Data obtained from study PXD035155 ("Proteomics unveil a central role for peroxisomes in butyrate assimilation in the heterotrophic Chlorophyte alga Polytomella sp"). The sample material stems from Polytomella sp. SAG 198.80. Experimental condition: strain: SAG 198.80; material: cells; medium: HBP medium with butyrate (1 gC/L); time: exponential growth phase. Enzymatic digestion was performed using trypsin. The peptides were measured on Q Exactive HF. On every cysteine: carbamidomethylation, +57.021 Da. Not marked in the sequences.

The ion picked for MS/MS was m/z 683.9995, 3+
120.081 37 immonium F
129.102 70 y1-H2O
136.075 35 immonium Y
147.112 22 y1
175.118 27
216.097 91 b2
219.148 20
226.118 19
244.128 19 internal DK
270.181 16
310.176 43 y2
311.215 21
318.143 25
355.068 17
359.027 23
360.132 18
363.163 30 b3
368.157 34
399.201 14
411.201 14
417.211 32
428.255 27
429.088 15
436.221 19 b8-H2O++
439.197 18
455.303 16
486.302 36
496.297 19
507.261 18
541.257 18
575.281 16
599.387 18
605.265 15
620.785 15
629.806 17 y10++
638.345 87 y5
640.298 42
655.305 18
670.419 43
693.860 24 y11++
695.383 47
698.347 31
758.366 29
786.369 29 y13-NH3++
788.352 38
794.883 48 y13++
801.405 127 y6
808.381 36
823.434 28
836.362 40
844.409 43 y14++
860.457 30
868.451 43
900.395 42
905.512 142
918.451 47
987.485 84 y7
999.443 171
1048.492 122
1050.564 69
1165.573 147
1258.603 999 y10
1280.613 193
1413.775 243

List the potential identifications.
TNFVSDKPSSWYSQLYK - 99%

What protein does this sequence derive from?
1-(5-phosphoribosyl)-5-[(5-phosphoribosylamino)methylideneamino] imidazole-4-carboxamide isomerase HISN3, chloroplastic (PPAR00522_LOCUS1369, A0A7S0YA08, Polytomella parva), residues 73 to 89.

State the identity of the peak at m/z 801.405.
m/z 801.405 is y6: the last 6 residues (YSQLYK), charge 1+.